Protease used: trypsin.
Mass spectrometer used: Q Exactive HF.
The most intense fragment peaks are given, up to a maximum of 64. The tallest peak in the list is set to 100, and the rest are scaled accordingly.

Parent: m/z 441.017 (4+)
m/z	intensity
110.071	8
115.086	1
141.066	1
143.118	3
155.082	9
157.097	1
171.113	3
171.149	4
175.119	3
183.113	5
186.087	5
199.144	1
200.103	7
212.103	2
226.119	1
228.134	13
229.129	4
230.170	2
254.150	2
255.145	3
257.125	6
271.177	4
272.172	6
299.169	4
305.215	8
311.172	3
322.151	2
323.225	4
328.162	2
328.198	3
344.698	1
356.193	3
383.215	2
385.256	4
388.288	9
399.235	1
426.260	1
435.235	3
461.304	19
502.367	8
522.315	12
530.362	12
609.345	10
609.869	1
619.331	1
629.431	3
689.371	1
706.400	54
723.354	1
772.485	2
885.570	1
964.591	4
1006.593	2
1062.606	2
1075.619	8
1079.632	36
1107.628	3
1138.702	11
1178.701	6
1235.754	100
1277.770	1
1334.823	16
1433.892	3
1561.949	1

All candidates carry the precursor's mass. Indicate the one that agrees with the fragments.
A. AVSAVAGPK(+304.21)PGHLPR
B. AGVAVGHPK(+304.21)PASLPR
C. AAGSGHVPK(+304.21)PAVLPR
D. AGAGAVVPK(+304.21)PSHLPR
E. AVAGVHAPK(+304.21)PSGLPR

Choose D, AGAGAVVPK(+304.21)PSHLPR. Counting the matched b and y ions gives 5 for A, 7 for B, 5 for C, 14 for D and 5 for E.

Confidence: very strong
Annotated peaks: 1235.754 [y8], 706.400 [y6], 1334.823 [y9], 228.134 [GAV internal], 530.362 [PK(+304.21) internal], 522.315 [y4], 1138.702 [y7], 609.345 [y5], 110.071 [imm(H)], 305.215 [tag ion], 502.367 [PK(+304.21)-CO internal], 200.103 [b3], 257.125 [b4], 272.172 [y2], 186.087 [GAG internal], 171.149 [VV-CO internal], 385.256 [y3], 964.591 [PK(+304.21)PSHL internal], 229.129 [a4], 143.118 [AV-CO internal], 175.119 [y1], 629.431 [VPK(+304.21) internal], 171.113 [AV internal], 1433.892 [y10], 435.235 [PSHL internal], 255.145 [y2-NH3], 328.162 [b5], 322.151 [PSH internal], 609.869 [y8-NH3++], 344.698 [y6-H2O++], 689.371 [y6-NH3], 1561.949 [y12], 199.144 [VV internal]